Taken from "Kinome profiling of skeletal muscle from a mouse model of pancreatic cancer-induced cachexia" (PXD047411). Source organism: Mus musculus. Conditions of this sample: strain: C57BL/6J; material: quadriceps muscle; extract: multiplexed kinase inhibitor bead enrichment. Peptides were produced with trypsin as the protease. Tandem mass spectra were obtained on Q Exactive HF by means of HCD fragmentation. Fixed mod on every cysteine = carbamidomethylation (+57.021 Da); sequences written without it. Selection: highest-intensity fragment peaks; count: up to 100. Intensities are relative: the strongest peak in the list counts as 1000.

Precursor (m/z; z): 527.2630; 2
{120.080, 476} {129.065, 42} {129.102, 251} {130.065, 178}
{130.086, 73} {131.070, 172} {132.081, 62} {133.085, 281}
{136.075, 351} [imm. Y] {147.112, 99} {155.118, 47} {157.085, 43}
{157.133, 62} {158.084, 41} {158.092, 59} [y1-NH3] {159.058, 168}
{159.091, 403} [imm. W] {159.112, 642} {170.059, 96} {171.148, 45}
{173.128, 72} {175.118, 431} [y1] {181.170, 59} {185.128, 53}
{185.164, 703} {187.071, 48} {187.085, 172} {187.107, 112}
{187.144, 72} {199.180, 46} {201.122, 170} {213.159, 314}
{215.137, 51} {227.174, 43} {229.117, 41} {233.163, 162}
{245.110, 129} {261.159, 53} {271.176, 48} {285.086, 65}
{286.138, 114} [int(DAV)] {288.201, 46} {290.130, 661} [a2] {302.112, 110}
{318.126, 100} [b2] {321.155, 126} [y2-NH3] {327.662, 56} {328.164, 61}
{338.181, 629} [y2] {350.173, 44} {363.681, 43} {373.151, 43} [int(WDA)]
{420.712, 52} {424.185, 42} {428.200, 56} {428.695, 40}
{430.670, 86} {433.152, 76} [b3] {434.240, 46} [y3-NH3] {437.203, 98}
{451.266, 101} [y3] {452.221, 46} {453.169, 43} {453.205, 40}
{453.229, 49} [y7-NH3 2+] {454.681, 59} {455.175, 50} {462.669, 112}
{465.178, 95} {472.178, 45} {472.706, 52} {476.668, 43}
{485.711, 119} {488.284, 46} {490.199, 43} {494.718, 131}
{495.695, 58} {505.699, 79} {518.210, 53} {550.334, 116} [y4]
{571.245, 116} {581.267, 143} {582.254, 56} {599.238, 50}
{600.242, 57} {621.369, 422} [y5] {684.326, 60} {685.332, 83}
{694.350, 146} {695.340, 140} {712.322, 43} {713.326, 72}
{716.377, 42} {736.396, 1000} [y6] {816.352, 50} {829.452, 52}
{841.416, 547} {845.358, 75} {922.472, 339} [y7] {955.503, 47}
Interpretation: MWDAVLYR
ID confidence: very strong
Mass error: +0.1 ppm
Share of listed intensity explained: 36%
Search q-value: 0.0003
Source protein: Proline-rich protein 33 (Prr33, Q8C494)
Position in protein: 180-187
Residues whose order the peaks leave open: none